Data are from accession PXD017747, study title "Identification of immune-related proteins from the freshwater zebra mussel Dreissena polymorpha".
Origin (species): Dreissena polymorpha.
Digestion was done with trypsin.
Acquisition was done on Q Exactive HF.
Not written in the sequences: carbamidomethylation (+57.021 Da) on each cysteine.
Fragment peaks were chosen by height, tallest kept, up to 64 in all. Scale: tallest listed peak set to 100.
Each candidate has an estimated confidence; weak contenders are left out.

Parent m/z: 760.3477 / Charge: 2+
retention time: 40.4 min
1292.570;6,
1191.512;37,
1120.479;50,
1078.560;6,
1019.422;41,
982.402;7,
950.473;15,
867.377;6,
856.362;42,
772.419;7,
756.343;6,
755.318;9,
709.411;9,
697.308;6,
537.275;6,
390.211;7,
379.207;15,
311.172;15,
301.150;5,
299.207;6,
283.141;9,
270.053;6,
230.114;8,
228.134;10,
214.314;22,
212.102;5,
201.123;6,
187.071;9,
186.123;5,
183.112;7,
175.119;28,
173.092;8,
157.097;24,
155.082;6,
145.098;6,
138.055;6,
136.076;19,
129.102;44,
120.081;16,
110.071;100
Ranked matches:
- VGATATYTCSEGFR	firm, 99%
PTMs: only the fixed ones
Chemical formula: C64H98N18O23S
Precursor error: +2.3 ppm
Cleavages seen: 9 of 13
Protein match: Sushi, von Willebrand factor type A, EGF and pentraxin domain-containing protein 1 (DPMN_082738, A0A9D3Y9T2)
Position in protein: 2925-2938
Taxon: Dreissena polymorpha
Specificity: one end was not made by the enzyme
Residues the ladder does not order: V1-G2, C9-E11, G12-F13
Assigned peaks:
175.119	y1+
379.207	y3+
755.318	y6+
856.362	y7+
1019.422	y8+
1120.479	y9+
1191.512	y10+
1292.570	y11+
157.097	b2+
228.134	b3+
311.172	b4-H2O+
129.102	a2+
145.098	int. AT-CO
155.082	int. AT-H2O
173.092	int. AT
187.071	int. EG
212.102	int. GAT-H2O
230.114	int. GAT
301.150	int. GATA
120.081	Imm-F
136.076	Imm-Y